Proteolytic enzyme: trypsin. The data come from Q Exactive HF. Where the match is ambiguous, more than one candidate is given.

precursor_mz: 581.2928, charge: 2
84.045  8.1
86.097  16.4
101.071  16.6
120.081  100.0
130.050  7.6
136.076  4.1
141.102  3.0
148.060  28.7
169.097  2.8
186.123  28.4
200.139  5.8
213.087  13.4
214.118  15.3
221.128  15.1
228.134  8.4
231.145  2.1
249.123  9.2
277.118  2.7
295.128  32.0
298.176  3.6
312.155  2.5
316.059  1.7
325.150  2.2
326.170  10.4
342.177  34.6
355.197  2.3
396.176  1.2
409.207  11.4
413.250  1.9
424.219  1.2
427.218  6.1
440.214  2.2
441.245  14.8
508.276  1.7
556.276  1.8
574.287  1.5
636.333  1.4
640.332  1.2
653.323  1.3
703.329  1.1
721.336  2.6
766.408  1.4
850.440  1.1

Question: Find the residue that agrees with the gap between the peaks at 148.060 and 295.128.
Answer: The gap comes to 147.068. The residue that fits is phenylalanine (F), residue mass 147.068.

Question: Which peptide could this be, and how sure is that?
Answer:
  NVQVPDITFE (high, 99%)

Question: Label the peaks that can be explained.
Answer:
* 84.045 = immonium E-H2O
* 86.097 = immonium L/I
* 101.071 = immonium Q
* 120.081 = immonium F
* 130.050 = y1-H2O
* 148.060 = y1
* 186.123 = a2
* 200.139 = VQ-CO internal
* 213.087 = PD internal
* 214.118 = b2
* 221.128 = TF-CO internal
* 228.134 = VQ internal
* 249.123 = TF internal
* 277.118 = y2-H2O
* 295.128 = y2
* 312.155 = VPD internal
* 325.150 = b3-NH3
* 326.170 = PDI internal
* 342.177 = b3
* 396.176 = y3
* 413.250 = a4
* 424.219 = b4-NH3
* 427.218 = PDIT internal
* 440.214 = QVPD internal
* 441.245 = b4
* 574.287 = PDITF internal
* 653.323 = b6
* 703.329 = y6-H2O
* 721.336 = y6
* 766.408 = b7